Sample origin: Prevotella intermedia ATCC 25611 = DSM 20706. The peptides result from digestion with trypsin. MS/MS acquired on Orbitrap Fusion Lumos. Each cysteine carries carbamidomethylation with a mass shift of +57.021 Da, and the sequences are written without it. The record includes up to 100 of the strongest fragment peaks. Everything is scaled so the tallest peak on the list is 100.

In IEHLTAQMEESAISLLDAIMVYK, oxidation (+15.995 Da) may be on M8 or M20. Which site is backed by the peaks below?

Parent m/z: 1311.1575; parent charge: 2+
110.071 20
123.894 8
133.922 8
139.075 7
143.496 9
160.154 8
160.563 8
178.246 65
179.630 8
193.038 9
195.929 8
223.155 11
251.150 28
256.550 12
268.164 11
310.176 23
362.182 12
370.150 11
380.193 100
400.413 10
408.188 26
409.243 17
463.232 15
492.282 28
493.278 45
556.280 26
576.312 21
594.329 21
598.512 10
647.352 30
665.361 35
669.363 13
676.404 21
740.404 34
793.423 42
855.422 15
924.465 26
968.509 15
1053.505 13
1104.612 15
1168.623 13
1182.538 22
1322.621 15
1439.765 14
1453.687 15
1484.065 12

Answer: M20 (IEHLTAQMEESAISLLDAIM[Oxidation]VYK). The assignment to M20 agrees with y(4)+ at 556.280, y(6)+ at 740.404 and b(8)+ at 924.465, while the assignment to M8 does not.

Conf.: firm
Peak annotations: {"110.071": "H immonium", "223.155": "internal HL-CO", "251.150": "internal HL", "310.176": "y(2)+", "362.182": "b(3)-H2O+", "380.193": "b(3)+", "409.243": "y(3)+", "492.282": "y(4)-CH4SO+", "493.278": "b(4)+", "556.280": "y(4)+", "576.312": "b(5)-H2O+", "594.329": "b(5)+", "647.352": "b(6)-H2O+", "665.361": "b(6)+", "669.363": "y(5)+", "676.404": "y(6)-CH4SO+", "740.404": "y(6)+", "793.423": "b(7)+", "855.422": "y(7)+", "924.465": "b(8)+", "968.509": "y(8)+", "1053.505": "b(9)+", "1168.623": "y(10)+", "1182.538": "b(10)+", "1322.621": "b(12)-H2O+", "1439.765": "y(13)+", "1453.687": "b(13)+"}